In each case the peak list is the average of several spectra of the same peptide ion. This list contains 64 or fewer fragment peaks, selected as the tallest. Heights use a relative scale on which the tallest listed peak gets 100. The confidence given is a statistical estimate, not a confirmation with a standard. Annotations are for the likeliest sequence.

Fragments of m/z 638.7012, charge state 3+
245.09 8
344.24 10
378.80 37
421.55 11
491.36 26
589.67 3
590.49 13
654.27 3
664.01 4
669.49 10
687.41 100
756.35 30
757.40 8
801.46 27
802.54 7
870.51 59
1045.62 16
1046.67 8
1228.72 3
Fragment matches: 491.36: y2 +DK(+229.16) | 590.49: y3 +V | 687.41: y4 +P | 344.24: y4^2+ | 801.46: y5 +N | 1045.62: y7 +PF | 756.35: b4 | 378.80: b4^2+ | 669.49: y4-H2O | 757.40: b4 iso1 | 802.54: y5 iso1 | 1046.67: y7 iso1
Suggested sequence: (+229.16)-EIHFLPFNPVDK(+229.16)
Match probability: 0.99
Modified residues: a TMT 6/10/11-plex tag on the N-terminus and a TMT 6/10/11-plex tag on K12; Formula: C86[13C]8H142N18[15N]2O22; Explained intensity: 76%; Bonds covered: 6 of 11; Order taken from the database: E1-F4, P6-F7, D11-K12

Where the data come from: Sample organism: Zea mays. Precursor fragmentation: CID. The fragment scans are low resolution (about ±0.5 m/z).